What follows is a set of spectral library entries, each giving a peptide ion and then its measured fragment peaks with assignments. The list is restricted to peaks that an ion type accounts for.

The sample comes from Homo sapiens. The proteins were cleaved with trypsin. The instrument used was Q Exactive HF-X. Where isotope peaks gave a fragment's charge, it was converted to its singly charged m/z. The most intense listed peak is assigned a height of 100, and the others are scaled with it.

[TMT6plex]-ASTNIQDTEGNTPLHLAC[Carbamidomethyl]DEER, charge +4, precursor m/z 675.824
101.071|9 <immonium Q>
102.055|6 <immonium E>
110.072|20 <immonium H>
158.093|3 <y1-NH3>
175.120|22 <y1>
199.072|5 <int. DT-H2O>
216.099|5 <int. TN>
217.083|4 <int. DT>
223.156|4 <int. LH-CO>
230.171|46 <whole tag>
231.098|4 <int. TE>
244.094|6 <int. QD>
251.151|7 <int. LH>
273.120|4 <int. GNT>
273.213|4 <a1>
301.208|10 <b1>
304.163|13 <y2>
348.204|5 <int. PLH>
388.241|12 <b2>
433.206|13 <y3>
461.292|5 <a3>
471.278|8 <b3-H2O>
489.289|19 <b3>
575.337|13 <a4>
585.324|7 <b4-H2O>
603.332|100 <b4>
688.422|9 <a5>
708.265|7 <y5>
716.417|21 <b5>
779.302|25 <y6>
892.386|22 <y7>
1029.445|30 <y8>
1142.529|6 <y9>
1239.583|32 <y10>
1340.631|4 <y11>
1511.694|6 <y13>
Estimated probability: 99%

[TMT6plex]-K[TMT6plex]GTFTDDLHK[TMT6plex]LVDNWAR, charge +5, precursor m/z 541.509
110.072|37 <immonium H>
120.081|4 <immonium F>
158.093|2 <y1-NH3>
159.092|7 <immonium W>
175.119|9 <y1>
223.156|2 <int. LH-CO>
230.171|44 <whole tag>
246.157|2 <y2>
251.151|5 <int. LH>
432.237|2 <y3>
471.350|2 <int. K[TMT6plex]L>
546.280|14 <y4>
559.434|1 <a1>
608.410|12 <int. LHK[TMT6plex]>
661.307|12 <y5>
685.447|2 <int. K[TMT6plex]LVD>
717.504|2 <a3>
721.494|1 <int. LHK[TMT6plex]L>
745.499|6 <b3>
760.376|8 <y6>
864.573|4 <a4>
873.461|11 <y7>
892.568|6 <b4>
965.620|2 <a5>
993.614|3 <b5>
1108.643|21 <b6>
1205.660|3 <b7-H2O>
1223.671|100 <b7>
1308.758|3 <a8>
1336.755|18 <b8>
1367.776|5 <y9>
1473.812|3 <b9>
1480.863|2 <y10>
Estimated probability: 99%